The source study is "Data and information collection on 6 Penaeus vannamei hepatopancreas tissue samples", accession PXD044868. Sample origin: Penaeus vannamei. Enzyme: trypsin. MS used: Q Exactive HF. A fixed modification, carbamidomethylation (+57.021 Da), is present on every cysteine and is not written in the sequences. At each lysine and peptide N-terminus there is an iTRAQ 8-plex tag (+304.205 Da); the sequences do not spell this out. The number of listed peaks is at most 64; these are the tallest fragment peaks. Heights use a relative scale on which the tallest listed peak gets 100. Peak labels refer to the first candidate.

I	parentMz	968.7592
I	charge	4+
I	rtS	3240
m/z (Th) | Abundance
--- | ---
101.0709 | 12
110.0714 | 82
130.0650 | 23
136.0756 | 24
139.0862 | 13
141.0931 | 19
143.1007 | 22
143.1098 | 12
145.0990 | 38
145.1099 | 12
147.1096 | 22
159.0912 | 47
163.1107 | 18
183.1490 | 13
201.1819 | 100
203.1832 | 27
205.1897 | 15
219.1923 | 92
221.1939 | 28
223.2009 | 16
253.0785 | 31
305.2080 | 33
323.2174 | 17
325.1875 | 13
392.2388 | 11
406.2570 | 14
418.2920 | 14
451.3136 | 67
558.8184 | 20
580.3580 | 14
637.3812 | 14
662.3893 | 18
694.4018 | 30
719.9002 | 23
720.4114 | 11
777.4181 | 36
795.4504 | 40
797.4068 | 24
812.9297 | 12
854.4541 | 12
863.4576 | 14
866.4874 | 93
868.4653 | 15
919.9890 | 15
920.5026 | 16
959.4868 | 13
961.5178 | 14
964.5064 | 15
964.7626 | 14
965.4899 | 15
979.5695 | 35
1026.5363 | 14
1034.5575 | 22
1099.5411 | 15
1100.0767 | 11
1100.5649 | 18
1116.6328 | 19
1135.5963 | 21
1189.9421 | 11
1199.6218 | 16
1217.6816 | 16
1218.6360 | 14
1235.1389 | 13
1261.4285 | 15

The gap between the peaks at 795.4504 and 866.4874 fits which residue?
The step is 71.0370; alanine (A) has residue mass 71.0371 and matches it.

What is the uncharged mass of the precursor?
First m/z − 1.00728, then × 4: 3871.008 Da.

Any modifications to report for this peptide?
No modification to report.

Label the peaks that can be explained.
101.0709 immonium Q | 110.0714 immonium H | 159.0912 immonium W | 406.2570 b1 | 451.3136 y1 | 558.8184 y8^2+ | 580.3580 y2 | 637.3812 y3 | 662.3893 b6^2+ | 694.4018 y4 | 719.9002 b7^2+ | 777.4181 b8^2+ | 795.4504 y5 | 812.9297 b9^2+ | 854.4541 b10-18^2+ | 863.4576 b10^2+ | 866.4874 y6 | 919.9890 b11^2+ | 961.5178 b12-18^2+ | 964.5064 precursor-17^4+ | 964.7626 precursor-17^4+ isotope | 979.5695 y7 | 1026.5363 b22^3+ | 1034.5575 b13^2+ | 1100.0767 b14^2+ | 1116.6328 y8 | 1135.5963 b15^2+ | 1199.6218 b16^2+ | 1217.6816 y9 | 1235.1389 b17^2+

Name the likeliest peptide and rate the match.
TLQEKDDDATLTQMAQAWTHIATGGEK, probability 0.99

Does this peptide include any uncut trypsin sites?
1: after K5.

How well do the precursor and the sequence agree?
Expected m/z 968.7620; deviation -2.9 ppm.